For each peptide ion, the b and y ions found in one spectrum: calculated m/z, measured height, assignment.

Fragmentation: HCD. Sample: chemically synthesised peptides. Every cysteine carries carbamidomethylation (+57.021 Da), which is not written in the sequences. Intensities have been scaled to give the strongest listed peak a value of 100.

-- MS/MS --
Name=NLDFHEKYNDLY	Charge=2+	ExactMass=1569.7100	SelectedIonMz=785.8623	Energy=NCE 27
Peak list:
x: 182.08 int: 16.0 annotation: y1
x: 228.13 int: 55.0 annotation: b2
x: 295.17 int: 22.0 annotation: y2
x: 343.16 int: 35.0 annotation: b3
x: 410.19 int: 2.0 annotation: y3
x: 490.23 int: 5.0 annotation: b4
x: 524.25 int: 8.0 annotation: b8 2+
x: 541.25 int: 8.0 annotation: y8 2+
x: 581.27 int: 21.0 annotation: b9 2+
x: 614.79 int: 11.0 annotation: y9 2+
x: 627.29 int: 16.0 annotation: b5
x: 638.78 int: 100.0 annotation: b10 2+
x: 672.30 int: 26.0 annotation: y10 2+
x: 687.30 int: 17.0 annotation: y5
x: 695.33 int: 64.0 annotation: b11 2+
x: 728.84 int: 7.0 annotation: y11 2+
x: 756.33 int: 19.0 annotation: b6
x: 815.39 int: 16.0 annotation: y6
x: 884.43 int: 14.0 annotation: b7
x: 944.44 int: 20.0 annotation: y7
x: 1047.49 int: 20.0 annotation: b8
x: 1081.49 int: 28.0 annotation: y8
x: 1161.53 int: 13.0 annotation: b9
x: 1228.56 int: 16.0 annotation: y9
x: 1276.56 int: 19.0 annotation: b10
x: 1343.59 int: 20.0 annotation: y10
x: 1389.64 int: 4.0 annotation: b11

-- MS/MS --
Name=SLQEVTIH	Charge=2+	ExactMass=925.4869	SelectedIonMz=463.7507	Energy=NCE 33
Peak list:
x: 156.08 int: 100.0 annotation: y1
x: 201.12 int: 27.0 annotation: b2
x: 235.14 int: 2.0 annotation: y4 2+
x: 269.16 int: 28.0 annotation: y2
x: 329.18 int: 5.0 annotation: b3
x: 363.69 int: 2.0 annotation: y6 2+
x: 370.21 int: 37.0 annotation: y3
x: 458.22 int: 10.0 annotation: b4
x: 469.28 int: 23.0 annotation: y4
x: 598.32 int: 21.0 annotation: y5
x: 726.38 int: 16.0 annotation: y6

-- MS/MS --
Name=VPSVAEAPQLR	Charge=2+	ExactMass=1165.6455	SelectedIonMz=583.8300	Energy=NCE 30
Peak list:
x: 175.12 int: 10.0 annotation: y1
x: 197.13 int: 21.0 annotation: b2
x: 284.16 int: 24.0 annotation: b3
x: 383.23 int: 6.0 annotation: b4
x: 454.27 int: 10.0 annotation: b5
x: 513.31 int: 26.0 annotation: y4
x: 534.30 int: 78.0 annotation: y10 2+
x: 584.35 int: 100.0 annotation: y5
x: 713.39 int: 35.0 annotation: y6
x: 751.40 int: 3.0 annotation: b8
x: 784.43 int: 72.0 annotation: y7
x: 883.50 int: 23.0 annotation: y8
x: 970.53 int: 50.0 annotation: y9
x: 1067.58 int: 8.0 annotation: y10

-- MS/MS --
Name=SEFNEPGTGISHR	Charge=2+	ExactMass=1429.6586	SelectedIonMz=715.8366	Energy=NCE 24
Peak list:
x: 175.12 int: 5.0 annotation: y1
x: 217.08 int: 9.0 annotation: b2
x: 312.18 int: 2.0 annotation: y2
x: 364.15 int: 6.0 annotation: b3
x: 399.21 int: 10.0 annotation: y3
x: 412.72 int: 5.0 annotation: y8 2+
x: 478.19 int: 8.0 annotation: b4
x: 512.29 int: 1.0 annotation: y4
x: 534.27 int: 6.0 annotation: y10 2+
x: 569.32 int: 6.0 annotation: y5
x: 607.24 int: 29.0 annotation: b5
x: 607.80 int: 30.0 annotation: y11 2+
x: 670.36 int: 2.0 annotation: y6
x: 672.32 int: 2.0 annotation: y12 2+
x: 727.38 int: 4.0 annotation: y7
x: 824.44 int: 100.0 annotation: y8
x: 862.36 int: 2.0 annotation: b8
x: 953.48 int: 9.0 annotation: y9
x: 1032.46 int: 2.0 annotation: b10
x: 1067.52 int: 8.0 annotation: y10
x: 1214.59 int: 3.0 annotation: y11
x: 1256.55 int: 2.0 annotation: b12

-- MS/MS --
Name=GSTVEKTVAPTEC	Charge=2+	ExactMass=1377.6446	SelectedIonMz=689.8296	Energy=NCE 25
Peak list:
x: 179.05 int: 45.0 annotation: y1
x: 246.11 int: 2.0 annotation: b3
x: 308.09 int: 17.0 annotation: y2
x: 345.18 int: 4.0 annotation: b4
x: 409.14 int: 5.0 annotation: y3
x: 474.22 int: 4.0 annotation: b5
x: 506.19 int: 100.0 annotation: y4
x: 536.29 int: 1.0 annotation: b11 2+
x: 567.28 int: 1.0 annotation: y10 2+
x: 577.23 int: 33.0 annotation: y5
x: 600.81 int: 2.0 annotation: b12 2+
x: 602.31 int: 3.0 annotation: b6
x: 676.30 int: 1.0 annotation: y6
x: 703.36 int: 4.0 annotation: b7
x: 777.34 int: 2.0 annotation: y7
x: 802.43 int: 16.0 annotation: b8
x: 873.47 int: 54.0 annotation: b9
x: 905.44 int: 5.0 annotation: y8
x: 970.52 int: 2.0 annotation: b10
x: 1034.48 int: 9.0 annotation: y9
x: 1071.57 int: 7.0 annotation: b11
x: 1133.55 int: 2.0 annotation: y10
x: 1200.61 int: 11.0 annotation: b12

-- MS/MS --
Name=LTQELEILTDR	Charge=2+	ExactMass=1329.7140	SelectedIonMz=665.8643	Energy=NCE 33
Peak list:
x: 175.12 int: 42.0 annotation: y1
x: 215.14 int: 32.0 annotation: b2
x: 290.15 int: 15.0 annotation: y2
x: 343.20 int: 9.0 annotation: b3
x: 391.19 int: 53.0 annotation: y3
x: 472.24 int: 28.0 annotation: b4
x: 504.28 int: 85.0 annotation: y4
x: 558.80 int: 4.0 annotation: y9 2+
x: 585.32 int: 6.0 annotation: b5
x: 609.32 int: 2.0 annotation: y10 2+
x: 617.36 int: 83.0 annotation: y5
x: 714.37 int: 7.0 annotation: b6
x: 746.40 int: 100.0 annotation: y6
x: 827.45 int: 2.0 annotation: b7
x: 859.49 int: 87.0 annotation: y7
x: 988.53 int: 75.0 annotation: y8
x: 1116.59 int: 35.0 annotation: y9
x: 1217.64 int: 11.0 annotation: y10

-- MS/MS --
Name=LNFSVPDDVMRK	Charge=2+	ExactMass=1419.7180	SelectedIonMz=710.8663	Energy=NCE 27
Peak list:
x: 147.11 int: 2.1 annotation: y1
x: 228.13 int: 20.8 annotation: b2
x: 375.20 int: 8.3 annotation: b3
x: 430.72 int: 4.2 annotation: y7 2+
x: 462.23 int: 6.2 annotation: b4
x: 533.32 int: 8.3 annotation: y4
x: 561.30 int: 4.2 annotation: b5
x: 597.30 int: 12.5 annotation: y10 2+
x: 648.35 int: 6.2 annotation: y5
x: 654.32 int: 8.3 annotation: y11 2+
x: 860.43 int: 100.0 annotation: y7
x: 959.50 int: 10.4 annotation: y8
x: 1046.53 int: 16.7 annotation: y9
x: 1193.60 int: 10.4 annotation: y10